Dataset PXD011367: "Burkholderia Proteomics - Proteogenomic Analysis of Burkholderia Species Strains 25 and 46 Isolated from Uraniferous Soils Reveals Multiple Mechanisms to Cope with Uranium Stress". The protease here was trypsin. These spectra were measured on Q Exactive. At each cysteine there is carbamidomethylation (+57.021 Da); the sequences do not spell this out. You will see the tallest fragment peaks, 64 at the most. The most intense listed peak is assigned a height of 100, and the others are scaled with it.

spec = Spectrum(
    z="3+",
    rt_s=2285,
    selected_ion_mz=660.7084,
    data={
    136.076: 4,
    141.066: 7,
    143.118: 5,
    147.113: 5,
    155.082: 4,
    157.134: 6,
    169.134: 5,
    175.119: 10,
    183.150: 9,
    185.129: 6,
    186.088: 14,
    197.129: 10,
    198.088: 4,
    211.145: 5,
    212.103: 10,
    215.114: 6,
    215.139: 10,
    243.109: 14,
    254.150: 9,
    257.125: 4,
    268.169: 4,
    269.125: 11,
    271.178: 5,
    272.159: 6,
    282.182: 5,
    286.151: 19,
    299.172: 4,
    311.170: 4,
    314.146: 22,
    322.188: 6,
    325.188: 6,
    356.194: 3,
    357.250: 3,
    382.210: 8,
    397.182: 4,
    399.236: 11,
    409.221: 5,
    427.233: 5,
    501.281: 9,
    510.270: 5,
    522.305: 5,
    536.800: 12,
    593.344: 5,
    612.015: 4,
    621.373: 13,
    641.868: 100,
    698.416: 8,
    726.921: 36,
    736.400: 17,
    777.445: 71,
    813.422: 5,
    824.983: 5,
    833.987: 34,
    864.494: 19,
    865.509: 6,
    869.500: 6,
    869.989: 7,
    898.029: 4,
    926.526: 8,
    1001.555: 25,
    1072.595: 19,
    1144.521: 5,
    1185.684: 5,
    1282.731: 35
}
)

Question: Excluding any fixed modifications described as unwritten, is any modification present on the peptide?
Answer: Nope.

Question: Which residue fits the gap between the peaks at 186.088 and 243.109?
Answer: The two peaks differ by 57.021; this matches glycine (G), residue mass 57.021.

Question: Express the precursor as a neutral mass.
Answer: 1979.103 Da, calculated as (m/z − 1.00728) × 3.

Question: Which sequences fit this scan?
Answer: GAGGALTGLPIAHKDVFVTR
Estimated confidence: very strong, 99%
Also possible: none close

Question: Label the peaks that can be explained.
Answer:
m/z 175.119: y1
m/z 522.305: y4
m/z 621.373: y5
m/z 736.400: y6
m/z 864.494: y7
m/z 1001.555: y8
m/z 501.281: y8++
m/z 1072.595: y9
m/z 536.800: y9++
m/z 1185.684: y10
m/z 593.344: y10++
m/z 1282.731: y11
m/z 641.868: y11++
m/z 698.416: y12++
m/z 726.921: y13++
m/z 777.445: y14++
m/z 833.987: y15++
m/z 869.500: y16++
m/z 926.526: y18++
m/z 186.088: b3
m/z 243.109: b4
m/z 314.146: b5
m/z 427.233: b6
m/z 824.983: y15-H2O++
m/z 409.221: b6-H2O
m/z 510.270: b7-H2O
m/z 215.114: a4
m/z 286.151: a5
m/z 399.236: a6
m/z 157.134: int(AL-CO)
m/z 183.150: int(LP-CO)
m/z 185.129: int(AL)
m/z 197.129: int(LT-H2O)
m/z 211.145: int(LP)
m/z 215.139: int(LT)
m/z 254.150: int(LTG-H2O)
m/z 257.125: int(AGGA)
m/z 268.169: int(GLP)
m/z 272.159: int(LTG)
m/z 282.182: int(PIA)
m/z 299.172: int(GGAL)
m/z 322.188: int(IAH)

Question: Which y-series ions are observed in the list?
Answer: y1, y4, y5, y6, y7, y8, y9, y10, y11, y12, y13, y14, y15, y16 and y18.

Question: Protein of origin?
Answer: Glutamyl-tRNA(Gln) amidotransferase subunit A (gatA, A0AAQ0F7X7, Burkholderia cepacia), residues 62 to 81 (shared; other genes: 1).

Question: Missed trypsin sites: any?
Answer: 1, C-terminal to K14.